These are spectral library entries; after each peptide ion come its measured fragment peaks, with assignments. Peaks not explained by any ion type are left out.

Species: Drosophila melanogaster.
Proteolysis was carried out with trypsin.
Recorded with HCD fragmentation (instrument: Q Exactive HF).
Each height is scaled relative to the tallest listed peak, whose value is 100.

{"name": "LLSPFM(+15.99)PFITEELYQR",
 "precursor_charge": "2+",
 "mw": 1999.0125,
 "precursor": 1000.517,
 "peakList": [[185.093, 2, "internal-SP"], [199.182, 4, "a(2)"], [217.134, 5, "internal-PF-CO"], [227.176, 5, "b(2)"], [245.129, 9, "internal-PF"], [314.150, 5, "internal-SPF-H2O"], [332.161, 5, "internal-SPF"], [392.165, 24, "internal-PFM(+15.99)"], [466.242, 4, "y(3)"], [479.198, 9, "internal-SPFM(+15.99)"], [579.326, 4, "y(4)"], [648.338, 2, "y(10) 2+"], [689.860, 2, "y(11)-CH4SO 2+"], [708.370, 4, "y(5)"], [721.855, 4, "y(11) 2+"], [811.920, 5, "y(13)-CH4SO 2+"], [837.416, 5, "y(6)"], [843.917, 8, "y(13) 2+"], [855.430, 3, "y(14)-CH4SO 2+"], [887.436, 4, "y(14) 2+"], [938.459, 19, "y(7)"], [968.516, 4, "precursor-CH4SO 2+"], [1051.544, 9, "y(8)"], [1198.620, 6, "y(9)"], [1295.668, 100, "y(10)"], [1378.705, 7, "y(11)-CH4SO"], [1442.703, 7, "y(11)"], [1525.763, 4, "y(12)-CH4SO"], [1589.776, 2, "y(12)"], [1622.831, 5, "y(13)-CH4SO"], [1709.860, 2, "y(14)-CH4SO"], [1773.851, 2, "y(14)"]]}
Posterior probability: 0.99

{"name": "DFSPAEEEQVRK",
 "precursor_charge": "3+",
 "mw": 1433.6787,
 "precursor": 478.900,
 "peakList": [[120.081, 25, "Imm-F"], [129.103, 18, "y(1)-H2O"], [130.087, 8, "y(1)-NH3"], [141.103, 7, "internal-PA-CO"], [147.113, 9, "y(1)"], [157.097, 15, "internal-SP-CO"], [169.097, 10, "internal-PA"], [185.092, 15, "internal-SP"], [235.108, 100, "a(2)"], [256.130, 7, "internal-SPA"], [263.103, 21, "b(2)"], [494.759, 12, "y(8) 2+"], [530.340, 10, "y(4)"], [543.286, 35, "y(9) 2+"], [586.803, 23, "y(10) 2+"], [659.385, 13, "y(5)"], [788.420, 21, "y(6)"], [917.472, 26, "y(7)"], [988.503, 32, "y(8)"]]}
Posterior probability: 0.99